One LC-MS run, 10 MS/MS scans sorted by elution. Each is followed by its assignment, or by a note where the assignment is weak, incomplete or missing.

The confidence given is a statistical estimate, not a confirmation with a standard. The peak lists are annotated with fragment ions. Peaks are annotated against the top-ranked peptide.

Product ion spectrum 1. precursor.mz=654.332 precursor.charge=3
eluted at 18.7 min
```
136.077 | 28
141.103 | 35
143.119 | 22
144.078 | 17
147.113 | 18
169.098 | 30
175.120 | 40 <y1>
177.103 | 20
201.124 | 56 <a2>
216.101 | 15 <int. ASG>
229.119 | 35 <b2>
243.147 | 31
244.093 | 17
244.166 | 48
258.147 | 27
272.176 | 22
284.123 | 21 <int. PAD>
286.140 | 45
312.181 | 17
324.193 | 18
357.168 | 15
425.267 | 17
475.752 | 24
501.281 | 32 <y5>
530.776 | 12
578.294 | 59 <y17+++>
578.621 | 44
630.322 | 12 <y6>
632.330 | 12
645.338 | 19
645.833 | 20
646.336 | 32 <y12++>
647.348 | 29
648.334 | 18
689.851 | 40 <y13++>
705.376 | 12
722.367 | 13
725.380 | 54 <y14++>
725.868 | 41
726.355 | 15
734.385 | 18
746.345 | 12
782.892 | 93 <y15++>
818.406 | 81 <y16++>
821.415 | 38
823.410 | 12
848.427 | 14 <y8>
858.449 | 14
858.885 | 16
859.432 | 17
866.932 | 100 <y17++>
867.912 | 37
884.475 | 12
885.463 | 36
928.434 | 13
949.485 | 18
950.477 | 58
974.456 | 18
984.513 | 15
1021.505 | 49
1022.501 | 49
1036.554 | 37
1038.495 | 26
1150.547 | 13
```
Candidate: VEPADASGTEK(+28.03)AFEPATGR (prob. 85%); alternatively another sequence or form (prob. 15%)
Monoisotopic mass: 1959.9538 Da
Cleavages seen: 10 of 18
Protein match: 4-trimethylaminobutyraldehyde dehydrogenase (ALDH9A1, P49189)
Residues: 20-38
Protein's organism: Homo sapiens
Precursor neutral mass: 1959.974 Da

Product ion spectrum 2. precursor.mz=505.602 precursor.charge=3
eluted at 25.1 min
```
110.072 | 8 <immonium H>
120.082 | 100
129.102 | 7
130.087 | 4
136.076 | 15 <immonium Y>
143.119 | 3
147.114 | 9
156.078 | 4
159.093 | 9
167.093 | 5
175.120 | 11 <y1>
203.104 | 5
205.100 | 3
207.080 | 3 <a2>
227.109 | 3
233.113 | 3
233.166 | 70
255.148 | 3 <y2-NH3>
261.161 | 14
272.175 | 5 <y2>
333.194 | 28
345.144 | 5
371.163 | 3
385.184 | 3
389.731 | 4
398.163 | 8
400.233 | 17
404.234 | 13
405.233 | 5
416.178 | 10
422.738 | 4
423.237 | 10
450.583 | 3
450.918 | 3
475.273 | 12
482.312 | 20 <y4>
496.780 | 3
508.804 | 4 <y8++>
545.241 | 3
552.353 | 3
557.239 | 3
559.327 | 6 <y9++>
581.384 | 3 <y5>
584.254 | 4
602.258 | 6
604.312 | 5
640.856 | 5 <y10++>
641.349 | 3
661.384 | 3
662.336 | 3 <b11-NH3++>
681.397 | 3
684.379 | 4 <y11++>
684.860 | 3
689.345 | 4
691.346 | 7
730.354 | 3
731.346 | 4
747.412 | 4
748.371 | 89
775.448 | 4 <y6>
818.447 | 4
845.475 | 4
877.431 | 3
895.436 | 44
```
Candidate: M(+15.99)SYTLQH(+57.02)VPIPR (prob. 40%); alternatively another sequence or form (prob. 60%)
Precursor neutral mass: 1513.784 Da

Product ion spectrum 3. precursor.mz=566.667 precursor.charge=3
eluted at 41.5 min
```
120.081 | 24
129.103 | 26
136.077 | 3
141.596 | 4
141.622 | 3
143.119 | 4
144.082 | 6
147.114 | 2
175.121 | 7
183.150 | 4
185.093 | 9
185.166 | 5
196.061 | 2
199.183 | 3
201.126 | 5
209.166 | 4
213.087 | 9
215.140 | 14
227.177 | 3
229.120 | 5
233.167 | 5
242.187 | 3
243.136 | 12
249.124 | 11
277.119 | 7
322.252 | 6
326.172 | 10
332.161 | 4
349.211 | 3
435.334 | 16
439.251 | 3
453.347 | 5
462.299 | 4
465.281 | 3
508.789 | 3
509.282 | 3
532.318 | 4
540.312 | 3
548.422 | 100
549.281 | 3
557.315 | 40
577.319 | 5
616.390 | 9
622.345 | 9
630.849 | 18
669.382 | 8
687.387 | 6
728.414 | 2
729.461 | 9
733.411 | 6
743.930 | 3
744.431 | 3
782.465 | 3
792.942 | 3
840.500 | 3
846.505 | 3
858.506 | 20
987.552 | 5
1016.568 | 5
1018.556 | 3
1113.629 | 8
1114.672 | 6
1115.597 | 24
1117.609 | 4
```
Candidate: unknown
Precursor neutral mass: 1696.979 Da

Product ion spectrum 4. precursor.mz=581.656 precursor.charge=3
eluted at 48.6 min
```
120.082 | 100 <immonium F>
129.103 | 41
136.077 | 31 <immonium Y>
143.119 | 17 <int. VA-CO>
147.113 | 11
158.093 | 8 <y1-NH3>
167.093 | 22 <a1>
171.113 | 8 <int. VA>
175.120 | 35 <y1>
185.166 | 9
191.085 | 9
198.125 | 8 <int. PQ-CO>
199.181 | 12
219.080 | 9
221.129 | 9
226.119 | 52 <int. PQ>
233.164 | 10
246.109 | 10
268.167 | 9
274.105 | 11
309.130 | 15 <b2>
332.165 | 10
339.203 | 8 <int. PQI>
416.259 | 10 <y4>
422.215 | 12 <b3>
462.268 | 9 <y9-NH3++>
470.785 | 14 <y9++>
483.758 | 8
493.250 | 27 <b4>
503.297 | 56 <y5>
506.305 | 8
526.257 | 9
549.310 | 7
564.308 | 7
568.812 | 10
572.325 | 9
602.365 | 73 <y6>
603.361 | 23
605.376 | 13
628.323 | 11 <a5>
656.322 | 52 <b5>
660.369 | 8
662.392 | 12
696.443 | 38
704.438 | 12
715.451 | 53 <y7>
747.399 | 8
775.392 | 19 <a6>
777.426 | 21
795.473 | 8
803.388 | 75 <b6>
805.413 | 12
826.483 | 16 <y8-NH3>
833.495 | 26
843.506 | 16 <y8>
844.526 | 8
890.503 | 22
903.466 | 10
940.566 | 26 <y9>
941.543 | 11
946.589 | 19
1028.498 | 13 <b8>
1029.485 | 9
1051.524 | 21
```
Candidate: H(+57.02)NIAYFPQIVSVAAR (prob. 40%); alternatively (+57.02)-HNIAYFPQIVSVAAR (prob. 30%); alternatively another sequence or form (prob. 30%)
Precursor neutral mass: 1741.946 Da

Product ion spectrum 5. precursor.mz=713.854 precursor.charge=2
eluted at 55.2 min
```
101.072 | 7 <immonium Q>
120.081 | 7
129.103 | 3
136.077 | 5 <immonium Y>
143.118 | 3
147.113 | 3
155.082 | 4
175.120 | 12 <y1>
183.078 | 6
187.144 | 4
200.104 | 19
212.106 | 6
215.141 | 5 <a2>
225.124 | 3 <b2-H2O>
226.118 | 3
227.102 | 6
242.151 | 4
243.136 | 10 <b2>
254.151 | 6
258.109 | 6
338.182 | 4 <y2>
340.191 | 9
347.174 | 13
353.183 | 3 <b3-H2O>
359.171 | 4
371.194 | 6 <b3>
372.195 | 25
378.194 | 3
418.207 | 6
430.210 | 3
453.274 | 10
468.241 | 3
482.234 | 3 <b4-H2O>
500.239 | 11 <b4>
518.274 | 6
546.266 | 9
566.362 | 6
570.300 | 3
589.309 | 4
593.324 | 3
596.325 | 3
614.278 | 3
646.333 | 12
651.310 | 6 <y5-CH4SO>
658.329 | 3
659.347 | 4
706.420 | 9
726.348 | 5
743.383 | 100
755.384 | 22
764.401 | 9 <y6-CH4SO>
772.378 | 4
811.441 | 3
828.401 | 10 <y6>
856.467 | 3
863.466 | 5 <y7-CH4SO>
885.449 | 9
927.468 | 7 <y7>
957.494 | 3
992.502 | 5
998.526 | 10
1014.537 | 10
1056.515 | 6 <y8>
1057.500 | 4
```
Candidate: (+27.99)-TLQEVLTM(+15.99)EYR (prob. 90%)
Monoisotopic mass: 1425.6810 Da
Cleavages seen: 6 of 10
Protein match: 3-hydroxyisobutyryl-CoA hydrolase, mitochondrial (HIBCH, Q6NVY1)
Residues: 321-331
Protein's organism: Homo sapiens
Precursor neutral mass: 1425.693 Da

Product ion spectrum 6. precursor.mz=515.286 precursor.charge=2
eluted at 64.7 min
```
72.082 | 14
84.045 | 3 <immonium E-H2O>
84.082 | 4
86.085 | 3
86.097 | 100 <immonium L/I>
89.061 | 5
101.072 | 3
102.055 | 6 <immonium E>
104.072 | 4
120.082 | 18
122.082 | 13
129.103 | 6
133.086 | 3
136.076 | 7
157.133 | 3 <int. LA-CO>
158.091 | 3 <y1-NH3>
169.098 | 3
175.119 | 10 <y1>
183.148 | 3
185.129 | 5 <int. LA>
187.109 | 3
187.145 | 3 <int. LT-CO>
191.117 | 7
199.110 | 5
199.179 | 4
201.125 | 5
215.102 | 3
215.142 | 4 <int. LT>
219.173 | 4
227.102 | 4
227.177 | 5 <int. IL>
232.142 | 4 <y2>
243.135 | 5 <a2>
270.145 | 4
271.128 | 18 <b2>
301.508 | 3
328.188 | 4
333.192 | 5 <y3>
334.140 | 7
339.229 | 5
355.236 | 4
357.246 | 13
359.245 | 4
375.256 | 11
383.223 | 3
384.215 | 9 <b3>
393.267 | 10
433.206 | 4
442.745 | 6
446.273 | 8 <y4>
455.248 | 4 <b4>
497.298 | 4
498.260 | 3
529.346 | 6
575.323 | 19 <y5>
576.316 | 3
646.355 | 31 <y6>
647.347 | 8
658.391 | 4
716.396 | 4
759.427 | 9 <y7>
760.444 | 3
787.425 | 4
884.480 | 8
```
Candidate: (+27.99)-EILAELTGR (prob. 85%); alternatively another sequence or form (prob. 15%)
Monoisotopic mass: 1028.5502 Da
Cleavages seen: 7 of 8
Protein match: Pyruvate dehydrogenase E1 component subunit alpha, somatic form, mitochondrial (PDHA1, P08559)
Residues: 133-141
Protein's organism: Homo sapiens
Precursor neutral mass: 1028.557 Da

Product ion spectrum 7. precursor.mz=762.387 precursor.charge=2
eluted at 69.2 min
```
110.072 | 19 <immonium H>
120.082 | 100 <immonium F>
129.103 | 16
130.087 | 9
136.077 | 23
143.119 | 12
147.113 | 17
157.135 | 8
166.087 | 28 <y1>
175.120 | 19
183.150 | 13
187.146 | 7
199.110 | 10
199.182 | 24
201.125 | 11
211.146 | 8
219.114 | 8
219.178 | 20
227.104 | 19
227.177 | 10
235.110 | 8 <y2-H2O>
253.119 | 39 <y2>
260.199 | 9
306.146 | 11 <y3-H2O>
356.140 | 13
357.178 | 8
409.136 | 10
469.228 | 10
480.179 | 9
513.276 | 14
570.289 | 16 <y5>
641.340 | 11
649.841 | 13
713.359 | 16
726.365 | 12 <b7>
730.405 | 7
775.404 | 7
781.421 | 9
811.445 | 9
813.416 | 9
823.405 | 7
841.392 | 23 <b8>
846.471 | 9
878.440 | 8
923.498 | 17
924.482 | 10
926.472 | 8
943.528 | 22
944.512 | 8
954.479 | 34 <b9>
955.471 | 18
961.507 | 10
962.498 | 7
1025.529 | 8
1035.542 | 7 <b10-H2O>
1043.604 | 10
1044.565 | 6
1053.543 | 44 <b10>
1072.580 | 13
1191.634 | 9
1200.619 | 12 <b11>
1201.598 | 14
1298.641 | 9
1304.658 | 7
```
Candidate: FGVEHGVDIVFASF (prob. 99%)
Monoisotopic mass: 1522.7456 Da
Cleavages seen: 7 of 13
Protein match: Pyruvate kinase PKLR (PKLR, P30613)
Residues: 274-287
Protein's organism: Homo sapiens
Precursor neutral mass: 1522.759 Da

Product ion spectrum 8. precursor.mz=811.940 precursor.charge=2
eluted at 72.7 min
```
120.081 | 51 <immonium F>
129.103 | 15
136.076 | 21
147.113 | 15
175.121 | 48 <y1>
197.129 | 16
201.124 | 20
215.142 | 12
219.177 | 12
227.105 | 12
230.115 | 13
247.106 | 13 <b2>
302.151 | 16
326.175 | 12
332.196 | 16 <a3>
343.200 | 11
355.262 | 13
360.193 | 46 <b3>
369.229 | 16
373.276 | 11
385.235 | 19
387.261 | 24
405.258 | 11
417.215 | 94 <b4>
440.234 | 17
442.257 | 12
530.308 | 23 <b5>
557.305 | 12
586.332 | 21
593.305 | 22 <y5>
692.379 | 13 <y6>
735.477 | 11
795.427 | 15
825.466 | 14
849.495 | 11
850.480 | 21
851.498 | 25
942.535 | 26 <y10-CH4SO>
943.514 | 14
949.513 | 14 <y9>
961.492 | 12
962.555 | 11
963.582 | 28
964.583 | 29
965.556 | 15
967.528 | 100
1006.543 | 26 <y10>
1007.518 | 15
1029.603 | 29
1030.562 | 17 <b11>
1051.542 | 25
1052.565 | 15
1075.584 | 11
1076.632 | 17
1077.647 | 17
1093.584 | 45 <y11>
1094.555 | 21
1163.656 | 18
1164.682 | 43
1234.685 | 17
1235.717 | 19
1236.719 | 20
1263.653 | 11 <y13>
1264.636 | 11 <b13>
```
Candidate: (+27.99)-FALGLSGGSLVSM(+15.99)LAR (prob. 90%)
Monoisotopic mass: 1621.8498 Da
Cleavages seen: 10 of 15
Protein match: 6-phosphogluconolactonase (PGLS, O95336)
Residues: 41-56
Protein's organism: Homo sapiens
Precursor neutral mass: 1621.865 Da

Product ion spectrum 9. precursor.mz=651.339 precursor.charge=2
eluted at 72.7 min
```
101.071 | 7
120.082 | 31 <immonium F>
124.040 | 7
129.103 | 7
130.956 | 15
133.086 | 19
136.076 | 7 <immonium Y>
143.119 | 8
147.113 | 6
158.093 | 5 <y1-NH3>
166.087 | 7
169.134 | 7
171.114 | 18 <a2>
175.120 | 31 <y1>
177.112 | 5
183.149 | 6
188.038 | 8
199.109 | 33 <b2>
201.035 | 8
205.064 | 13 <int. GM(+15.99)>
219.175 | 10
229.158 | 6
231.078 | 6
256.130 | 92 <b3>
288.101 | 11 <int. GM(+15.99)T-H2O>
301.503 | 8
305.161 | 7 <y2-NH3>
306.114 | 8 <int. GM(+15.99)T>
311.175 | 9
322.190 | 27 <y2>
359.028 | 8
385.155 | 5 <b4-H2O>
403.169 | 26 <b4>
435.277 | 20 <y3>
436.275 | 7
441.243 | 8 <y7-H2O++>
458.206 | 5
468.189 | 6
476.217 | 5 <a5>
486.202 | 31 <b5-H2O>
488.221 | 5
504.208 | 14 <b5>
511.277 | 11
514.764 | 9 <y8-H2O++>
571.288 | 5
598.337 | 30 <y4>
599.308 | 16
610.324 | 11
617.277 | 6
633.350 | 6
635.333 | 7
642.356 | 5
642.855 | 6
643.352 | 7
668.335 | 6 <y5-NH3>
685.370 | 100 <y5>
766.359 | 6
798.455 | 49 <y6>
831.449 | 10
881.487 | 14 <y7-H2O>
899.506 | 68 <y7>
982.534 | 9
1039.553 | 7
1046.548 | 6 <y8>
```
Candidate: (+27.99)-GLGM(+15.99)TLSYLFR (prob. 90%)
Monoisotopic mass: 1300.6486 Da
Cleavages seen: 9 of 10
Protein match: NADH dehydrogenase [ubiquinone] iron-sulfur protein 8, mitochondrial (NDUFS8, O00217)
Residues: 67-77
Protein's organism: Homo sapiens
Precursor neutral mass: 1300.663 Da

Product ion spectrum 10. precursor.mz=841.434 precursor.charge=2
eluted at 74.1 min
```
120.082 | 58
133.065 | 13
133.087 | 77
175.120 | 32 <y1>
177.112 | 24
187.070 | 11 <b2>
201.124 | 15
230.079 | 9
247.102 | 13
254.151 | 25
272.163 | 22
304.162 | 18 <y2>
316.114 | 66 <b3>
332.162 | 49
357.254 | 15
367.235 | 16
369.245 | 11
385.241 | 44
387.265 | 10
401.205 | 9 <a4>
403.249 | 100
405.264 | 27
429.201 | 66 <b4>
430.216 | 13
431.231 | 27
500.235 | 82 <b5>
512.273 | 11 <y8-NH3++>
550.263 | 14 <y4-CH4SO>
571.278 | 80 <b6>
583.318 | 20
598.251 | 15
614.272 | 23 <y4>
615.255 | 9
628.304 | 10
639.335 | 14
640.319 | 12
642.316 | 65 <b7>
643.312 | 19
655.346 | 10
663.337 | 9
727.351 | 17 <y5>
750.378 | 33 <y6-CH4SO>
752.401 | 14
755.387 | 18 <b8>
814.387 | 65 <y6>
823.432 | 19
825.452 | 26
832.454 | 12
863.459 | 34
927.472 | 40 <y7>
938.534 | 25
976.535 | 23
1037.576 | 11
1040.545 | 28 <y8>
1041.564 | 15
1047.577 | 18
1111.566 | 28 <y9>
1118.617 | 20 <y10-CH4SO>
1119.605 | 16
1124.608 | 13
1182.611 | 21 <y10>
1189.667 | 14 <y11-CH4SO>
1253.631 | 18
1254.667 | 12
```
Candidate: (+27.99)-SAELAAALLSIYM(+15.99)ER (prob. 90%)
Monoisotopic mass: 1680.8393 Da
Cleavages seen: 12 of 14
Protein match: Extended synaptotagmin-1 (ESYT1, Q9BSJ8)
Residues: 792-806
Protein's organism: Homo sapiens
Precursor neutral mass: 1680.853 Da

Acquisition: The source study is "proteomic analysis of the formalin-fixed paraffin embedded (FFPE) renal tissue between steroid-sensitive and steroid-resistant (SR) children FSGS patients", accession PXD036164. Material from Homo sapiens was analysed. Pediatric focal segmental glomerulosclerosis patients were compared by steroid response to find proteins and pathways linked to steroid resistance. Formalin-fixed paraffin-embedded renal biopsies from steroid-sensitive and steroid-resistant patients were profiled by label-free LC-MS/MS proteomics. Sample details: material: kidney biopsy, formalin-fixed paraffin-embedded; clinical group: focal segmental glomerulosclerosis (children). Digested with trypsin. The peptide ions were fragmented by HCD; the mass spectrometer was Q Exactive HF.